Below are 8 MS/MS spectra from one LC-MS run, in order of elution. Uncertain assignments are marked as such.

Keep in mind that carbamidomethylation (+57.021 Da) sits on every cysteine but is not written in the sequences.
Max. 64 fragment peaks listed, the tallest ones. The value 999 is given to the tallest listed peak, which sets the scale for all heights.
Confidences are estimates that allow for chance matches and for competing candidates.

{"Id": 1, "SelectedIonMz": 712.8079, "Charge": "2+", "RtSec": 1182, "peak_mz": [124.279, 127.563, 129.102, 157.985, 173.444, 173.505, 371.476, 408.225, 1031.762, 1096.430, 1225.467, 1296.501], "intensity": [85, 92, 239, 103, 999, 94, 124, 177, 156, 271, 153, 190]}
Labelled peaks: 1096.43 is y11; 1225.47 is y12; 1296.50 is y13
Best candidate: KAEGCSTEEGSGGR
Est. probability: 60%
Other contenders: another sequence or form (40%)

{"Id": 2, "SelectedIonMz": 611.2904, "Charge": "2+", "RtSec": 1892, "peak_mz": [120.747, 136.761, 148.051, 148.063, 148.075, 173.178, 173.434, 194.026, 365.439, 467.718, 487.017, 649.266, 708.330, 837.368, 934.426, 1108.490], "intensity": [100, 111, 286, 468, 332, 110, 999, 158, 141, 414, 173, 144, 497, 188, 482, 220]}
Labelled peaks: 467.72 is y9++; 708.33 is y7; 837.37 is y8; 934.43 is y9; 1108.49 is y11
Best candidate: ISSPESGSSQSR
Est. probability: 90%
Other contenders: none close
Molecular formula: C47H80N16O22 | Calculated mass: 1220.5633 Da | Precursor mass error: +2.4 ppm | Share of listed intensity explained: 37% | Species: Mus musculus | Order taken from the database: S6-R12

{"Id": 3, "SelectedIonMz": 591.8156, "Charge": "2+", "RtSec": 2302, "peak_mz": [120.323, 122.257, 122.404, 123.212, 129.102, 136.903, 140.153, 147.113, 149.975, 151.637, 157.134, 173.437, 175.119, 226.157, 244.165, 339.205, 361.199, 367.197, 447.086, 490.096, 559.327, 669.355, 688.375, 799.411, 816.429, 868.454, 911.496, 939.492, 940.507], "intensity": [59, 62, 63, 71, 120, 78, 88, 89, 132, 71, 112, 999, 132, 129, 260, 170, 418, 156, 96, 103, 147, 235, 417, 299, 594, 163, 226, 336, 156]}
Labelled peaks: 175.12 is y1; 367.20 is b4; 559.33 is y4; 688.38 is y5; 799.41 is y6-NH3; 816.43 is y6; 911.50 is y7-H2O
Best candidate: (-17.03)-QAAIQEQQKR
Est. probability: 90%
Other contenders: none close
Molecular formula: C49H83N17O17 | Calculated mass: 1181.6153 Da | Precursor mass error: +1.2 ppm | Share of listed intensity explained: 33% | Species: Mus musculus | Order taken from the database: Q1-I4, Q7-K9

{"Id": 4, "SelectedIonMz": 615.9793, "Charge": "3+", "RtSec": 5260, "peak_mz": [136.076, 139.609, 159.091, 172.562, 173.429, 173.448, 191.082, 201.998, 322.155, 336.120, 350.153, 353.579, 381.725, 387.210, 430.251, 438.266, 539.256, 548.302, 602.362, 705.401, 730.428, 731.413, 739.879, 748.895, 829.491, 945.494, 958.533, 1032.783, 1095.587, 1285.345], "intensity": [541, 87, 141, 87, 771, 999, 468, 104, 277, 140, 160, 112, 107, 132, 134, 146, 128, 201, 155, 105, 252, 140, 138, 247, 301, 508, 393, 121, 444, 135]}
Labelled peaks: 136.08 is imm. Y; 159.09 is imm. W; 322.16 is a2; 350.15 is b2; 548.30 is y10++; 602.36 is y6; 730.43 is y7; 739.88 is y14-H2O++; 748.90 is y14++; 829.49 is y8; 958.53 is y9; 1095.59 is y10
Best candidate: YWSSNIHEVQGAVLSR
Est. probability: 90%
Other contenders: none close
Molecular formula: C82H124N24O25 | Calculated mass: 1844.9169 Da | Precursor mass error: -0.5 ppm | Share of listed intensity explained: 42% | Species: Mus musculus | Order taken from the database: Y1-W2, S3-I6, G11-R16

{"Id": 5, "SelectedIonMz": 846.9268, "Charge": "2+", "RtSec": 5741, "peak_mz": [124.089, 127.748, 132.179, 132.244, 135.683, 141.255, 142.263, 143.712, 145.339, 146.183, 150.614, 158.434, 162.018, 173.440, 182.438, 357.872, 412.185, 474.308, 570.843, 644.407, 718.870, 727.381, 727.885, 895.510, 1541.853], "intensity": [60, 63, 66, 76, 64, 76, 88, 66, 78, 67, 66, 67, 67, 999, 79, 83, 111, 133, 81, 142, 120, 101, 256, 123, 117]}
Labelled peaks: 474.31 is y4; 644.41 is y6; 718.87 is y13-NH3++; 727.38 is y13++; 895.51 is y8
Best candidate: (-17.03)-QQPGQEFNHGLVLSR
Est. probability: 90%
Other contenders: none close
Molecular formula: C74H113N23O23 | Calculated mass: 1691.8380 Da | Precursor mass error: +0.6 ppm | Share of listed intensity explained: 19% | Species: Mus musculus | Order taken from the database: Q1-Q2, P3-F7, N8-H9, G10-L11, V12-R15

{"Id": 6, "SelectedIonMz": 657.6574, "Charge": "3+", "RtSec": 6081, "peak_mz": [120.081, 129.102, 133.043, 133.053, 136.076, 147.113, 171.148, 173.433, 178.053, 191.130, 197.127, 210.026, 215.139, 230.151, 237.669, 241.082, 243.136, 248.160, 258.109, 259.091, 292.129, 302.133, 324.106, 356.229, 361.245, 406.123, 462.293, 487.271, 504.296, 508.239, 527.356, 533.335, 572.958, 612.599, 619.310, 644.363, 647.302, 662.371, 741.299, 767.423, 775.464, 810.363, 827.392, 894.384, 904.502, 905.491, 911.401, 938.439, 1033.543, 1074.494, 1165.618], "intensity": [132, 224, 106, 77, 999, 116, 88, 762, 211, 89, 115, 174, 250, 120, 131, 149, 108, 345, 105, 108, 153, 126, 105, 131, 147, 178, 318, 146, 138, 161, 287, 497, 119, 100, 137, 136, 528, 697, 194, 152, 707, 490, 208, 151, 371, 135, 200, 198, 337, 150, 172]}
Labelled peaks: 129.10 is y1-H2O; 133.04 is imm. C(cam); 136.08 is imm. Y; 147.11 is y1; 197.13 is int TL-H2O; 215.14 is int TL; 230.15 is y2-H2O; 241.08 is int EE-H2O; 243.14 is int EL; 248.16 is y2; 258.11 is int QE; 259.09 is int EE; 292.13 is int YQ; 302.13 is int EAT; 356.23 is b3; 361.25 is y3; 406.12 is int NMC; 462.29 is y4; 487.27 is b4; 533.34 is y5; 619.31 is a5; 644.36 is y6-H2O; 647.30 is b5; 662.37 is y6; 775.46 is y7; 810.36 is b6; 904.50 is y8; 1033.54 is y9
Best candidate: KINMCYQEELEATLTK
Est. probability: 99%
Other contenders: none close
Molecular formula: C84H139N21O29S2 | Calculated mass: 1969.9489 Da | Precursor mass error: +0.7 ppm | Share of listed intensity explained: 66% | Species: Mus musculus | Order taken from the database: K1-N3

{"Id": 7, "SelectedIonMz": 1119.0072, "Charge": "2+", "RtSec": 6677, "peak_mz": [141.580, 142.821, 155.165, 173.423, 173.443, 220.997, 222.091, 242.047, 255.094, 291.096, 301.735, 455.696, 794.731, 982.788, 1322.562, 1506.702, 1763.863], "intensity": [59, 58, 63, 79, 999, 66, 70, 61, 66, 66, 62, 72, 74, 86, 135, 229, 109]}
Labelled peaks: 1322.56 is y12; 1506.70 is y14; 1763.86 is y17
Best candidate: AEDGTGTVAISDIEDDSGELSR
Est. probability: 60%
Other contenders: another sequence or form (40%)

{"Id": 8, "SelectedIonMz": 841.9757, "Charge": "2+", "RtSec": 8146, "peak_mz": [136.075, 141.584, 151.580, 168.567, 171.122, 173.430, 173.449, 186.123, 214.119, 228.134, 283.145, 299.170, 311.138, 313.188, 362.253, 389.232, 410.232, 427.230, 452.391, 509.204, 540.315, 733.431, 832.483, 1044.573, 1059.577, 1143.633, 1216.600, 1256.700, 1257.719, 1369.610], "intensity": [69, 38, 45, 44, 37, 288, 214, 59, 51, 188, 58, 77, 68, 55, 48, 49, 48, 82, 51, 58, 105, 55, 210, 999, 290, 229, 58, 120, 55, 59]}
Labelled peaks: 228.13 is b2; 299.17 is b3; 313.19 is int LAQ; 427.23 is b4; 540.32 is b5; 733.43 is y7; 832.48 is y8; 1044.57 is y10; 1143.63 is y11; 1256.70 is y12
Best candidate: NLAQLVPDVGSITSLR
Est. probability: 90%
Other contenders: none close
Molecular formula: C73H127N21O24 | Calculated mass: 1681.9363 Da | Precursor mass error: +0.3 ppm | Share of listed intensity explained: 56% | Species: Mus musculus | Order taken from the database: N1-L2, P7-D8, G10-R16

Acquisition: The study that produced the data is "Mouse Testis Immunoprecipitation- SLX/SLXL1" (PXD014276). Biological source: Mus musculus. Protease for the digest: trypsin. Ions fragmented via HCD.